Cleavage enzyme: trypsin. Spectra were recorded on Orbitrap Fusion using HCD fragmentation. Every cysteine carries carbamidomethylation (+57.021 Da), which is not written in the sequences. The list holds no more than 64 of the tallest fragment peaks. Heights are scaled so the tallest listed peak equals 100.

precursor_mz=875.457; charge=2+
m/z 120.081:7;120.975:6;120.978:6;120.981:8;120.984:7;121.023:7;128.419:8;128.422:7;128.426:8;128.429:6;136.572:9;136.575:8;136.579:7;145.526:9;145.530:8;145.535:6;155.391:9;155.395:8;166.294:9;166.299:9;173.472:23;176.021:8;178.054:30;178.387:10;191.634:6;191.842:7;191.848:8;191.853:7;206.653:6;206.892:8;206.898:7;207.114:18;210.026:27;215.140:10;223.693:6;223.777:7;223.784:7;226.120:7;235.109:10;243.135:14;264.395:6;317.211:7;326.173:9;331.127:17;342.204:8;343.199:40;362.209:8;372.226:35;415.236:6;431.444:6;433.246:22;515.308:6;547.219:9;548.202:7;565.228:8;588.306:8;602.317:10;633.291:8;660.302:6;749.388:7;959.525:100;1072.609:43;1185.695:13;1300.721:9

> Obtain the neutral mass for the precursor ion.
M = (m/z − 1.00728) × 2 = 1748.899 Da.

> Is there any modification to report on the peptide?
The answer is no.

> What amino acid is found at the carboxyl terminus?
Lysine [K].

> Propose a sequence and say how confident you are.
SFTNDILPLFTEPQK
Match probability: 0.99

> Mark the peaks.
120.081 → imm. F
207.114 → a2
235.109 → b2
331.127 → int. TND
342.204 → int. DIL
362.209 → int. LFT
372.226 → y3
547.219 → b5-H2O
548.202 → b5-NH3
565.228 → b5
588.306 → int. PLFTE
602.317 → y5
660.302 → b6-H2O
749.388 → y6
959.525 → y8
1072.609 → y9
1185.695 → y10
1300.721 → y11

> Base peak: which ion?
The ion y8 gives the peak at m/z 959.525; it corresponds to the last 8 residues (PLFTEPQK), charge 1+.

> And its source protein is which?
Putative (Diheme) protein (KsCSTR_35950, Q1Q6M1, Kuenenia stuttgartiensis), residues 56 to 70.

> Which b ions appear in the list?
b2 and b5.